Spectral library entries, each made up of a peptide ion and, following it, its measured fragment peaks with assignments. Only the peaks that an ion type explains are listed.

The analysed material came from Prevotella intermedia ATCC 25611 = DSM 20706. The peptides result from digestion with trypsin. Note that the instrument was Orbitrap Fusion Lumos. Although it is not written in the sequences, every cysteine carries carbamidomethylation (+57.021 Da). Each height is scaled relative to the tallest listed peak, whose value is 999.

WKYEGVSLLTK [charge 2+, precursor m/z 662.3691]
pk 129.102 475 <y1-H2O>
pk 130.086 35 <y1-NH3>
pk 147.113 75 <y1>
pk 159.092 335 <immonium W>
pk 230.150 34 <y2-H2O>
pk 248.161 176 <y2>
pk 298.155 688 <b2-NH3>
pk 315.182 182 <b2>
pk 350.135 26 <int. YEG>
pk 361.245 112 <y3>
pk 421.209 36 <int. KYE>
pk 449.204 64 <int. YEGV>
pk 474.329 52 <y4>
pk 478.245 135 <b3>
pk 560.818 37 <y10-NH3^2+>
pk 561.362 135 <y5>
pk 569.330 246 <y10^2+>
pk 653.858 26 <precursor-NH3^2+>
pk 660.430 32 <y6>
pk 717.451 246 <y7>
pk 828.484 43 <y8-H2O>
pk 846.494 277 <y8>
pk 963.493 33 <b8>
pk 991.546 71 <y9-H2O>
pk 1009.557 999 <y9>
pk 1137.651 84 <y10>
Estimated probability: 99%

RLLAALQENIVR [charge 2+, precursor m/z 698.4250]
pk 112.087 45 <immonium R-NH3>
pk 157.109 119 <y1-H2O>
pk 175.119 400 <y1>
pk 253.166 64 <b2-NH3>
pk 257.161 76 <y2-NH3>
pk 501.315 176 <y4>
pk 508.319 46 <b5-NH3>
pk 525.351 97 <b5>
pk 638.436 90 <b6>
pk 689.421 61 <precursor-H2O^2+>
pk 689.913 999 <precursor-NH3^2+>
pk 758.416 46 <y6>
pk 766.494 86 <b7>
pk 867.542 47 <a8>
pk 871.500 56 <y7>
pk 895.536 175 <b8>
pk 942.537 84 <y8>
pk 1009.578 194 <b9>
pk 1013.573 122 <y9>
pk 1094.666 85 <a10>
pk 1122.662 103 <b10>
pk 1126.657 134 <y10>
pk 1193.734 101 <a11>
pk 1221.729 152 <b11>
pk 1239.741 173 <y11>
Estimated probability: 99%

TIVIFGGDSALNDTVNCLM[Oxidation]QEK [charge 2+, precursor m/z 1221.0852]
pk 185.165 106 <int. IV-CO>
pk 187.144 338 <a2>
pk 213.160 97 <int. IV>
pk 215.139 838 <b2>
pk 314.207 999 <b3>
pk 377.146 125 <int. FGGD>
pk 386.204 86 <y3-H2O>
pk 387.188 87 <y3-NH3>
pk 399.296 56 <a4>
pk 404.214 73 <y3>
pk 427.292 183 <b4>
pk 487.251 106 <y4-CH4SO>
pk 551.250 156 <y4>
pk 664.334 85 <y5>
pk 760.364 99 <y6-CH4SO>
pk 824.362 141 <y6>
pk 874.407 226 <y7-CH4SO>
pk 938.405 339 <y7>
pk 973.472 84 <y8-CH4SO>
pk 1037.472 85 <y8>
pk 1074.521 107 <y9-CH4SO>
pk 1138.518 155 <y9>
pk 1189.550 92 <y10-CH4SO>
pk 1253.544 120 <y10>
pk 1303.590 157 <y11-CH4SO>
pk 1367.588 207 <y11>
pk 1416.674 82 <y12-CH4SO>
pk 1480.670 114 <y12>
pk 1487.705 57 <y13-CH4SO>
pk 1551.702 55 <y13>
pk 1574.736 67 <y14-CH4SO>
pk 1638.734 95 <y14>
pk 1803.806 126 <y17-CH4SO>
pk 1810.790 62 <y16>
pk 1867.804 100 <y17>
pk 1950.873 67 <y18-CH4SO>
Estimated probability: 99%

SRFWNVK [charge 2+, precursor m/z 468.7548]
pk 84.080 323 <immonium K-NH3>
pk 120.080 135 <immonium F>
pk 129.102 672 <y1-H2O>
pk 130.086 545 <y1-NH3>
pk 147.113 785 <y1>
pk 246.181 263 <y2>
pk 360.224 302 <y3>
pk 391.208 323 <b3>
pk 416.727 185 <y6-NH3^2+>
pk 460.243 238 <precursor-NH3^2+>
pk 546.303 999 <y4>
pk 577.288 179 <b4>
pk 691.332 299 <b5>
Estimated probability: 98%

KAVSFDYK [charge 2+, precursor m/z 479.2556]
pk 84.081 800 <immonium K-NH3>
pk 101.107 90 <a1>
pk 129.102 999 <y1-H2O>
pk 130.086 188 <y1-NH3>
pk 136.076 160 <immonium Y>
pk 147.113 376 <y1>
pk 183.113 127 <b2-NH3>
pk 200.139 71 <b2>
pk 292.166 80 <y2-H2O>
pk 299.208 81 <b3>
pk 310.177 838 <y2>
pk 350.135 168 <int. SFD>
pk 425.203 89 <y3>
pk 449.204 88 <int. VSFD>
pk 470.743 117 <precursor-NH3^2+>
pk 572.272 80 <y4>
pk 631.310 77 <b6-NH3>
pk 648.336 309 <b6>
pk 659.304 280 <y5>
pk 758.372 341 <y6>
pk 829.409 509 <y7>
Estimated probability: 99%